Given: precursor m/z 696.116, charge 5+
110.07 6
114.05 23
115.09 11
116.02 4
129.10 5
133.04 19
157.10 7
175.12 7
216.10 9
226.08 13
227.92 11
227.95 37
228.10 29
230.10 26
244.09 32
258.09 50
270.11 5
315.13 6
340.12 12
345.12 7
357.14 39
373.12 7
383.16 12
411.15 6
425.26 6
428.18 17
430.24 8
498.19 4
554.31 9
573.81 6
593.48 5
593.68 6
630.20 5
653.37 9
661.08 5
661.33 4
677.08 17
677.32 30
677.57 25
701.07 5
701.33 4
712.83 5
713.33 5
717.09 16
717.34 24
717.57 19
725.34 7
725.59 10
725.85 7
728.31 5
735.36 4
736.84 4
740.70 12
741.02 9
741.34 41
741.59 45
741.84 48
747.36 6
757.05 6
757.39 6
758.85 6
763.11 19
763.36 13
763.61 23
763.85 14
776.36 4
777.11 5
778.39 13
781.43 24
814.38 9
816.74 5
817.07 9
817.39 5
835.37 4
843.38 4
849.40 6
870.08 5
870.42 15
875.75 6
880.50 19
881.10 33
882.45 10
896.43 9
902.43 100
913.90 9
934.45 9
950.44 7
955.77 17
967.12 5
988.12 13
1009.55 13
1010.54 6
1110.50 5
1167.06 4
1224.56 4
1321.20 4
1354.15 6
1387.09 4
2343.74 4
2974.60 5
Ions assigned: 175.12 [y(1)]; 425.26 [y(3)]; 554.31 [y(4)]; 653.37 [y(5)]; 781.43 [y(6)]; 880.50 [y(7)]; 1009.55 [y(8)]; 573.81 [y(9)++]; 814.38 [y(14)++]; 740.70 [y(19)+++]; 778.39 [y(20)+++]; 816.74 [y(21)+++]; 870.08 [y(22)+++]; 902.43 [y(23)+++]; 955.77 [y(24)+++]; 988.12 [y(25)+++]; 114.05 [b(1)]; 228.10 [b(2)]; 357.14 [b(3)]; 428.18 [b(4)]; 340.12 [b(3)-NH3]; 411.15 [b(4)-NH3]; 498.19 [b(5)-NH3]; 315.13 [int. NEA]; 345.12 [int. SPC(cam)]; 373.12 [int. PC(cam)D]; 630.20 [int. PC(cam)PC(cam)D]; 110.07 [immonium H]; 133.04 [immonium C(cam)]; 817.07 [y(21)+++ isotope]; 870.42 [y(22)+++ isotope]
Candidates:
#1 (ac)-ANEASPC(cam)PC(cam)DIGHRLEYGGM(ox)GHEVQVEHIR | high
PTMs: acetylation on the N-terminus, carbamidomethylation on C7, carbamidomethylation on C9 and oxidation on M20
Molecular formula: C144H222N46O49S3
Theoretical neutral mass: 3475.5456 Da
Intensity explained: 36%
Cleavages seen: 20 of 29
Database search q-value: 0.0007
Source protein: Carboxymethylenebutenolidase homolog (Cmbl, G5B709)
Position in protein: 2-31
Species: Heterocephalus glaber
Stretches of unproven order: G12-E16, Y17-G21, H28-I29

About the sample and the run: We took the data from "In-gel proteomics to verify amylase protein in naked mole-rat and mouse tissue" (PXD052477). Species listed for the study: Mus musculus and Heterocephalus glaber. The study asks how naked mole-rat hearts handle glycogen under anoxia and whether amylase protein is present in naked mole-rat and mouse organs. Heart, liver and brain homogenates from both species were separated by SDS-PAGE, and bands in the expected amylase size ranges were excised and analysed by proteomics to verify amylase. The sample: extract: in-gel tryptic digest. enzyme=trypsin. Measured on Orbitrap Exploris 480 (HCD).